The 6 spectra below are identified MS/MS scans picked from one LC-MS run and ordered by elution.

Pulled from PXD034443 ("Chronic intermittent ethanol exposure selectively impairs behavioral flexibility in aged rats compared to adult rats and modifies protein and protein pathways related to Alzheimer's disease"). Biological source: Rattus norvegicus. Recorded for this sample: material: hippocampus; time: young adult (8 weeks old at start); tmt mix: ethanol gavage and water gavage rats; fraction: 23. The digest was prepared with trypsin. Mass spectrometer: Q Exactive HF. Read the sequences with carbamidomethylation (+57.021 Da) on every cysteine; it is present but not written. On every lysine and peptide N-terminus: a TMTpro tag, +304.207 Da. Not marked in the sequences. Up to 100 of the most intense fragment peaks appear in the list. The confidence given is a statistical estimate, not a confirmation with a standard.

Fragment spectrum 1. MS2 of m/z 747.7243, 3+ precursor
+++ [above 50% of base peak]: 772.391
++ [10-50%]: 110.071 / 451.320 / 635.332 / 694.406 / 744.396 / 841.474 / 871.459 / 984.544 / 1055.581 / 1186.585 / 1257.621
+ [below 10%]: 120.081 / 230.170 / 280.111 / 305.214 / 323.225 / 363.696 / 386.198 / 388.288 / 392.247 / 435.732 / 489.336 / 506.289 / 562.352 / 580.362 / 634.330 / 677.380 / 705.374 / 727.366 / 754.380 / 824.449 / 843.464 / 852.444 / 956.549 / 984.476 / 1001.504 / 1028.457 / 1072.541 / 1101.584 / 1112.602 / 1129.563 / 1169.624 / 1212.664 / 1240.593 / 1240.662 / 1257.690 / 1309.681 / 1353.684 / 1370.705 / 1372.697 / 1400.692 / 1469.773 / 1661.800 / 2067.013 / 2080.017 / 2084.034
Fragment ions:
| m/z | ion |
|---|---|
| 451.320 | y1+ |
| 580.362 | y2+ |
| 694.406 | y3+ |
| 841.474 | y4+ |
| 1001.504 | y5+ |
| 1072.541 | y6+ |
| 1129.563 | y7+ |
| 1186.585 | y8+ |
| 1257.621 | y9+ |
| 1370.705 | y10+ |
| 1469.773 | y11+ |
| 392.247 | b1+ |
| 506.289 | b2+ |
| 635.332 | b3+ |
| 772.391 | b4+ |
| 871.459 | b5+ |
| 984.544 | b6+ |
| 1055.581 | b7+ |
| 1112.602 | b8+ |
| 1169.624 | b9+ |
| 1240.662 | b10+ |
| 1400.692 | b11+ |
| 1661.800 | b13+ |
| 562.352 | y2-H2O+ |
| 677.380 | y3-NH3+ |
| 824.449 | y4-NH3+ |
| 984.476 | y5-NH3+ |
| 1240.593 | y9-NH3+ |
| 1353.684 | y10-NH3+ |
| 754.380 | b4-H2O+ |
| 744.396 | a4+ |
| 843.464 | a5+ |
| 956.549 | a6+ |
| 1212.664 | a10+ |
| 1372.697 | a11+ |
| 110.071 | imm. H |
| 120.081 | imm. F |
| 305.214 | cleaved tag |
Top hit: SNEHVLAGGACFNEK
Assignment confidence: secure
Chemical formula: C84[13C]14H155N23[15N]4O30S

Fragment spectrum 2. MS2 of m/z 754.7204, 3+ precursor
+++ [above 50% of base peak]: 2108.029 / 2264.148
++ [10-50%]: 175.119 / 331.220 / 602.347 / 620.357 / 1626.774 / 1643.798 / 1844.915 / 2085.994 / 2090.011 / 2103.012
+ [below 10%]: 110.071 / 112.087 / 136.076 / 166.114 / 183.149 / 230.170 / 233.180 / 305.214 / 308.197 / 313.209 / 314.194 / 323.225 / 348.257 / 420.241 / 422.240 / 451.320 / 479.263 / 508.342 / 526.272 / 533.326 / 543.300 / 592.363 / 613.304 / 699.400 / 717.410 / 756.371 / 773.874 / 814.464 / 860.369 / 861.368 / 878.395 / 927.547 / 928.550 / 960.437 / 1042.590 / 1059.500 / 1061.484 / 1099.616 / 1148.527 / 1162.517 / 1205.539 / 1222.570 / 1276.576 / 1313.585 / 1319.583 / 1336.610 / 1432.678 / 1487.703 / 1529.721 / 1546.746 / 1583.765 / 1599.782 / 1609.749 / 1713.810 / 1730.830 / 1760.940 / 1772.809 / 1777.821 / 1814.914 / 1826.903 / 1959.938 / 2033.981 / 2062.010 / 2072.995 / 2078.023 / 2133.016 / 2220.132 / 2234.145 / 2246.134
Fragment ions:
| m/z | ion |
|---|---|
| 175.119 | y1+ |
| 331.220 | y2+ |
| 166.114 | y2++ |
| 543.300 | y4+ |
| 420.241 | b1+ |
| 533.326 | b2+ |
| 620.357 | b3+ |
| 717.410 | b4+ |
| 814.464 | b5+ |
| 927.547 | b6+ |
| 313.209 | y2-H2O+ |
| 314.194 | y2-NH3+ |
| 526.272 | y4-NH3+ |
| 613.304 | y5-NH3+ |
| 860.369 | y7-NH3+ |
| 1059.500 | y9-H2O+ |
| 602.347 | b3-H2O+ |
| 699.400 | b4-H2O+ |
| 592.363 | a3+ |
| 112.087 | imm. R-NH3 |
| 305.214 | cleaved tag |
Top hit: DLSPPLNGSTVSCSPDRR
Assignment confidence: secure
Chemical formula: C87[13C]7H157N27[15N]2O33S

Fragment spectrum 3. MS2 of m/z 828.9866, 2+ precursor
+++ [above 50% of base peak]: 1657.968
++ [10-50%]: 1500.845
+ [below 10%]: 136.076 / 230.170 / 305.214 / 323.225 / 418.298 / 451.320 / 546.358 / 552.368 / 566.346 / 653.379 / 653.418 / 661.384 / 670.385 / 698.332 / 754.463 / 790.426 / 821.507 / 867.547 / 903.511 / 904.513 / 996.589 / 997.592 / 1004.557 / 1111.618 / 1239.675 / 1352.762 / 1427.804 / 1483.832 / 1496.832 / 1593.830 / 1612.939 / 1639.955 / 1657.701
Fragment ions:
| m/z | ion |
|---|---|
| 451.320 | y1+ |
| 552.368 | y2+ |
| 653.418 | y3+ |
| 754.463 | y4+ |
| 867.547 | y5+ |
| 996.589 | y6+ |
| 1111.618 | y7+ |
| 1239.675 | y8+ |
| 418.298 | b1+ |
| 546.358 | b2+ |
| 661.384 | b3+ |
| 790.426 | b4+ |
| 903.511 | b5+ |
| 1004.557 | b6+ |
| 305.214 | cleaved tag |
| 904.513 | b5+ isotope |
| 997.592 | y6+ isotope |
Top hit: LQDELTTTK
Assignment confidence: secure
Chemical formula: C60[13C]14H127N13[15N]4O24

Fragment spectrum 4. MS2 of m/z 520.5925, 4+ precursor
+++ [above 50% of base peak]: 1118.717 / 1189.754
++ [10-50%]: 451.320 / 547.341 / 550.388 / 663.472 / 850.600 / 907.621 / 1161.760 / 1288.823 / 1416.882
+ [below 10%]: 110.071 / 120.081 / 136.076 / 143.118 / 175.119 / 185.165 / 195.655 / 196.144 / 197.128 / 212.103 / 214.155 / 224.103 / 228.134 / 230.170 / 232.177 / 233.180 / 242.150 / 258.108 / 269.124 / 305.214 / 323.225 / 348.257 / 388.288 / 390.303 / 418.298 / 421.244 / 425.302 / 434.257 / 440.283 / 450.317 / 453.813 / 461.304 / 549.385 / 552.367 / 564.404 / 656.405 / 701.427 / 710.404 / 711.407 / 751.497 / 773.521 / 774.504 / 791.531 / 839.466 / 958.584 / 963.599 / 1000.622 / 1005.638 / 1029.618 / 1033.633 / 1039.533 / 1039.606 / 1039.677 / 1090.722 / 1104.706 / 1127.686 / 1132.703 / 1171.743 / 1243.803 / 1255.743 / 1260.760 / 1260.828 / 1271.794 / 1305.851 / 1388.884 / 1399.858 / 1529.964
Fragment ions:
| m/z | ion |
|---|---|
| 451.320 | y1+ |
| 550.388 | y2+ |
| 663.472 | y3+ |
| 791.531 | y4+ |
| 418.298 | b1+ |
| 850.600 | b2+ |
| 907.621 | b3+ |
| 1118.717 | b5+ |
| 1189.754 | b6+ |
| 1288.823 | b7+ |
| 1416.882 | b8+ |
| 1529.964 | b9+ |
| 773.521 | y4-H2O+ |
| 774.504 | y4-NH3+ |
| 1171.743 | b6-H2O+ |
| 1271.794 | b7-NH3+ |
| 1399.858 | b8-NH3+ |
| 390.303 | a1+ |
| 1090.722 | a5+ |
| 1161.760 | a6+ |
| 1260.828 | a7+ |
| 1388.884 | a8+ |
| 212.103 | internal PN |
| 214.155 | internal QL-CO |
| 228.134 | internal VQ |
| 242.150 | internal QL |
| 269.124 | internal GPN |
| 701.427 | internal KGPN |
| 305.214 | cleaved tag |
Top hit: IKGPNAVQLVK
Assignment confidence: secure
Chemical formula: C77[13C]21H170N18[15N]6O23

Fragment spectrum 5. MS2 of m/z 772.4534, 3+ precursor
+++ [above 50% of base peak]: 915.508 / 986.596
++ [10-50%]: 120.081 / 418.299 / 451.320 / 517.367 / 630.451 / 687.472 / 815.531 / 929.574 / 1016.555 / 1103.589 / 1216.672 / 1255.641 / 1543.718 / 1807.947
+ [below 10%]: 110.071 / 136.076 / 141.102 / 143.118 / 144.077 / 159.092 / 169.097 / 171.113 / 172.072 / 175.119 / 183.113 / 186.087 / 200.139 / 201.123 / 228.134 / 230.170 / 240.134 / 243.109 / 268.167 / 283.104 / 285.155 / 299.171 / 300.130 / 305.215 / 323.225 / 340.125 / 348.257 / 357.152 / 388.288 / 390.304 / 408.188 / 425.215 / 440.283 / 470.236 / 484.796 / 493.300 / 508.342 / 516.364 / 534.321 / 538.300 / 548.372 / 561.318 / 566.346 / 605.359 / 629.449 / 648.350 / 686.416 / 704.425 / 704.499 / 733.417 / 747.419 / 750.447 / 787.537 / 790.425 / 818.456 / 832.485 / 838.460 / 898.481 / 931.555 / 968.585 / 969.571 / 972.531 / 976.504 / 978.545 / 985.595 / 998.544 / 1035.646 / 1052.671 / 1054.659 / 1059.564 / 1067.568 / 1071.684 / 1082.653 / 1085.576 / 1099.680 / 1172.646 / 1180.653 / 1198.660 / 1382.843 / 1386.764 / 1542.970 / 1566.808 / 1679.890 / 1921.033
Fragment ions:
| m/z | ion |
|---|---|
| 175.119 | y1+ |
| 561.318 | y4+ |
| 648.350 | y5+ |
| 747.419 | y6+ |
| 818.456 | y7+ |
| 915.508 | y8+ |
| 1016.555 | y9+ |
| 1103.589 | y10+ |
| 1216.672 | y11+ |
| 418.299 | b1+ |
| 517.367 | b2+ |
| 630.451 | b3+ |
| 687.472 | b4+ |
| 815.531 | b5+ |
| 929.574 | b6+ |
| 986.596 | b7+ |
| 1099.680 | b8+ |
| 898.481 | y8-NH3+ |
| 998.544 | y9-H2O+ |
| 1085.576 | y10-H2O+ |
| 1198.660 | y11-H2O+ |
| 968.585 | b7-H2O+ |
| 969.571 | b7-NH3+ |
| 1082.653 | b8-NH3+ |
| 1382.843 | b11-H2O+ |
| 390.304 | a1+ |
| 787.537 | a5+ |
| 1071.684 | a8+ |
| 141.102 | internal PA-CO |
| 143.118 | internal IG-CO |
| 144.077 | internal NG-CO |
| 169.097 | internal PA |
| 171.113 | internal IG |
| 172.072 | internal NG |
| 183.113 | internal LS-H2O |
| 186.087 | internal GQ |
| 201.123 | internal LS |
| 243.109 | internal QN |
| 268.167 | internal PAV |
| 285.155 | internal NGI |
| 299.171 | internal IGQ |
| 300.130 | internal GQN |
| 357.152 | internal GQNG |
| 305.215 | cleaved tag |
Top hit: LVIGQNGILSTPAVSCIIR
Assignment confidence: secure
Chemical formula: C96[13C]7H180N26[15N]2O29S

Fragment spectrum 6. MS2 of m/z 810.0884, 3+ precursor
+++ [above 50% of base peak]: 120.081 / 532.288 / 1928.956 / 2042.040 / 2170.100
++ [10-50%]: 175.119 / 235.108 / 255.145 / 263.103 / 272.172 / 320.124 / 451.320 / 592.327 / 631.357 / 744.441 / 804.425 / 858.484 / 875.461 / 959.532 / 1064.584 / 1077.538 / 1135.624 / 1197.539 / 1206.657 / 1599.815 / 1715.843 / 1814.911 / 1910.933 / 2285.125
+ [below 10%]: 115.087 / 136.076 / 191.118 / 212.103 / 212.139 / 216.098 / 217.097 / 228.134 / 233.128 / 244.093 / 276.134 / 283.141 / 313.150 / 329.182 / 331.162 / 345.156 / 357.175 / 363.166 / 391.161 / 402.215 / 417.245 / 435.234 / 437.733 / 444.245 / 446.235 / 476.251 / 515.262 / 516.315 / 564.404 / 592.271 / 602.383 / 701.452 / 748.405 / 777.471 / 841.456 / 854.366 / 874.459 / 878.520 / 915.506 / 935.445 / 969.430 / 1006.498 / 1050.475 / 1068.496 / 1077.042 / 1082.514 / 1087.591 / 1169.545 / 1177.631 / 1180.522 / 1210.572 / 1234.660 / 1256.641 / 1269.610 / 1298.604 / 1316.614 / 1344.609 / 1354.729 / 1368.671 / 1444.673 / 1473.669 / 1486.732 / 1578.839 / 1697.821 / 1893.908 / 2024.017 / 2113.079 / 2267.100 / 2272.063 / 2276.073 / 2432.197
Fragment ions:
| m/z | ion |
|---|---|
| 175.119 | y1+ |
| 417.245 | y3+ |
| 516.315 | y4+ |
| 532.288 | y9++ |
| 592.327 | b3+ |
| 874.459 | b6+ |
| 283.141 | internal PNA |
| 120.081 | imm. F |
Top hit: SAEPNAMAFAAGETFLVLER
Assignment confidence: probable
Chemical formula: C102[13C]7H171N25[15N]2O33S